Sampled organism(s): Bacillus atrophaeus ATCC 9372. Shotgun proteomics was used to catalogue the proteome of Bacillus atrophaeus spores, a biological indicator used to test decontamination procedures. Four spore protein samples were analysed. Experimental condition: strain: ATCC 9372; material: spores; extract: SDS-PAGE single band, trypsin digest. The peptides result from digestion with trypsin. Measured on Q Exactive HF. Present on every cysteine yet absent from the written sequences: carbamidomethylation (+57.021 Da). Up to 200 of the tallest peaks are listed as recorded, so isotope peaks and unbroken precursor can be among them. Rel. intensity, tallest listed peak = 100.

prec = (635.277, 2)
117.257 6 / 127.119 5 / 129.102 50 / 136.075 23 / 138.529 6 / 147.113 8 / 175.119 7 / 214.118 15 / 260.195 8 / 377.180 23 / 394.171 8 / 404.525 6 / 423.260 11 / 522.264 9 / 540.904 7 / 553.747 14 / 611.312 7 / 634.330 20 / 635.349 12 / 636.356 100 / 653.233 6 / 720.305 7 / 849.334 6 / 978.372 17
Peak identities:
129.102,y1-H2O
136.075,Y immonium
147.113,y1
394.171,y3
553.747,y8^2
720.305,y5
849.334,y6
978.372,y7
Possible identities:
1. YKEEYYSCK (prob. 99%)
Calculated mass: 1268.5383 Da
Intensity explained: 35%
Cleavages seen: 6 of 8
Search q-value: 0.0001
Order taken from the database: S7-C8